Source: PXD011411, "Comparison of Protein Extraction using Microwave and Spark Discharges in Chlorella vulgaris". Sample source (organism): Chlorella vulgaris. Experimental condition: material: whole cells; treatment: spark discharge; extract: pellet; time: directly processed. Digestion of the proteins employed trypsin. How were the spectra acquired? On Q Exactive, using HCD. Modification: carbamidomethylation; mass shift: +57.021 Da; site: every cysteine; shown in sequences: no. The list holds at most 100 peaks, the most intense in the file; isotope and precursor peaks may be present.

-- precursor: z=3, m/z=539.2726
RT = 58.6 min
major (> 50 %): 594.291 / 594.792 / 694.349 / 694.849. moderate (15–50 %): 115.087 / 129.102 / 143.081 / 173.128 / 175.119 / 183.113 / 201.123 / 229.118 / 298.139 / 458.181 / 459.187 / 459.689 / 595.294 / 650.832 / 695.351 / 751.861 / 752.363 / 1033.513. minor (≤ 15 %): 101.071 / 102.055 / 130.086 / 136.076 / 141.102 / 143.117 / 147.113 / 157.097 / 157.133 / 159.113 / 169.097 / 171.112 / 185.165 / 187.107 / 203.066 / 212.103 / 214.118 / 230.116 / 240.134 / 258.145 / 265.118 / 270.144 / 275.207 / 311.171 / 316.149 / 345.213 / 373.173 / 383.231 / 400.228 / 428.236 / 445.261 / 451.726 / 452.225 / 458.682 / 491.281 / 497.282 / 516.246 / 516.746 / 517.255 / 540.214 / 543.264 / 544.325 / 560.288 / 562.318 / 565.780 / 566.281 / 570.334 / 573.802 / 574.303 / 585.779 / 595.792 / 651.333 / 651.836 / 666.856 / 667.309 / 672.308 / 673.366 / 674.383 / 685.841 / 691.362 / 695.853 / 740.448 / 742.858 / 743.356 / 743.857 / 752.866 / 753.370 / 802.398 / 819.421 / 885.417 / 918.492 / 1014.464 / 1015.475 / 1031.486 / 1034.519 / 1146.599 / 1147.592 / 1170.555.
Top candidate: LDSIGVENVEDNRR (0.99)
Modifications: none
Theoretical neutral mass: 1614.7962 Da
Error: -0.1 ppm
Explained intensity: 63%
Bond coverage: 10 of 13
From protein: Fructose-bisphosphate aldolase (D9Q98_009791, A0A9D4TF04)
Position in protein: 45-58
Species: Chlorella vulgaris
Observed mass: 1614.796 Da
Residues whose order the peaks leave open: N8-E10, N12-R13
Peak labels:
102.055: E immonium
129.102: internal GV-CO
143.117: internal IG-CO
157.097: internal GV
171.112: internal IG
175.119: y1
201.123: a2
203.066: internal DS
229.118: b2
240.134: internal SIG-H2O
258.145: internal SIG
298.139: b3-H2O
316.149: b3
373.173: internal DSIG
428.236: y3-NH3
445.261: y3
451.726: y7(2+)
452.225: y7(2+) isotope
516.246: y8(2+)
516.746: y8(2+) isotope
543.264: y4-NH3
560.288: y4
565.780: y9(2+)
566.281: y9(2+) isotope
585.779: y10-NH3(2+)
594.291: y10(2+)
594.792: y10(2+) isotope
595.294: y10(2+) 2nd isotope
595.792: y10(2+) 3rd isotope
650.832: y11(2+)
651.333: y11(2+) isotope
651.836: y11(2+) 2nd isotope
672.308: y5-NH3
685.841: y12-NH3(2+)
694.349: y12(2+)
694.849: y12(2+) isotope
695.351: y12(2+) 2nd isotope
695.853: y12(2+) 3rd isotope
742.858: y13-H2O(2+)
743.356: y13-NH3(2+)
743.857: y13-NH3(2+) isotope
751.861: y13(2+)
752.363: y13(2+) isotope
752.866: y13(2+) 2nd isotope
753.370: y13(2+) 3rd isotope
885.417: y7-NH3
1014.464: y8-NH3
1015.475: y8-NH3 isotope
1031.486: y8
1170.555: y10-NH3
Probably mixed in: AAAASVLDVQEATDKK, charge 3, m/z 539.62; its peaks: b2 143.081, y1 147.113, b3 214.118, y2 275.207, y4 491.281, y5 562.318, y6 691.362, y7 819.421, y8 918.492, y9 1033.513, y10 1146.599